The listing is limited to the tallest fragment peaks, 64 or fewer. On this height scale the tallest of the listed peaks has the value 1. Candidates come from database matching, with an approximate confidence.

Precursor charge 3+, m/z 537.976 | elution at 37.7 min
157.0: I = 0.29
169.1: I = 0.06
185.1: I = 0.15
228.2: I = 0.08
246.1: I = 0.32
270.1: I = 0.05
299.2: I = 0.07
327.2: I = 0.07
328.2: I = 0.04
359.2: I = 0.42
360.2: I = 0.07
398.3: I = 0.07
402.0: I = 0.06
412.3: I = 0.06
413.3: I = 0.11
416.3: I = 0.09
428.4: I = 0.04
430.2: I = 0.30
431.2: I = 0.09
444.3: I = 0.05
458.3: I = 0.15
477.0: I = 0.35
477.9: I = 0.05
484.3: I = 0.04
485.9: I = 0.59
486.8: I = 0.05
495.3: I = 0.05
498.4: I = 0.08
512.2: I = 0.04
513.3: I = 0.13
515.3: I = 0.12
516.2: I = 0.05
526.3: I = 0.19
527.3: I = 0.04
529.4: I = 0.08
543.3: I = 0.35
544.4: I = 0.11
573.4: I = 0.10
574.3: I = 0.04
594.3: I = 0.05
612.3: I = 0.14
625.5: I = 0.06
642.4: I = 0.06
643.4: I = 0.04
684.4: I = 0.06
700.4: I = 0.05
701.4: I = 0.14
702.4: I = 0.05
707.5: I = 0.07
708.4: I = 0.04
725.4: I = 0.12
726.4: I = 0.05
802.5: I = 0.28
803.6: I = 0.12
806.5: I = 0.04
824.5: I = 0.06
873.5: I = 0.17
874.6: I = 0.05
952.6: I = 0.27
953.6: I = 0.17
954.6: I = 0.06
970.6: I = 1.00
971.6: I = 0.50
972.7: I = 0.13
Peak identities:
246.1 → y2 +VK
359.2 → y3 +I
458.3 → y4 +V
573.4 → y5 +D
701.4 → y6 +Q
802.5 → y7 +T
402.0 → y7^2
873.5 → y8 +A
970.6 → y9 +P
485.9 → y9^2
185.1 → b2 +AI
430.2 → b4 +MN
543.3 → b5 +L
642.4 → b6 +V
228.2 → y2-H2O
477.0 → y9-H2O^2
413.3 → b4-NH3
157.0 → a2
515.3 → a5
526.3 → y10-H2O^2 or b5-NH3
360.2 → y3 M+1
431.2 → b4 M+1
544.4 → b5 M+1
574.3 → y5 M+1
702.4 → y6 M+1
803.6 → y7 M+1
874.6 → y8 M+1
971.6 → y9 M+1
Suggested sequence: AIMNLVPATQDVIVK
Est. probability: 0.99
Monoisotopic mass: 1610.9066 Da
Intensity explained: 70%
Bond coverage: 11 of 14
Stretches of unproven order: A1-I2, M3-N4, V14-K15

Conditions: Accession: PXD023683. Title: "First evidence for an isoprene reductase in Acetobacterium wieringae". Conditions of this sample: organism: enrichment culture (Acetobacterium wieringae and Comamonas sp.); material: cells; medium: H2/bicarbonate minimal medium; treatment: no isoprene; time: 10 days. The protease here was trypsin. For these measurements the instrument was Orbitrap Fusion Lumos and fragmentation was done by HCD. Fragments were measured at unit resolution, so match them within 0.5 m/z.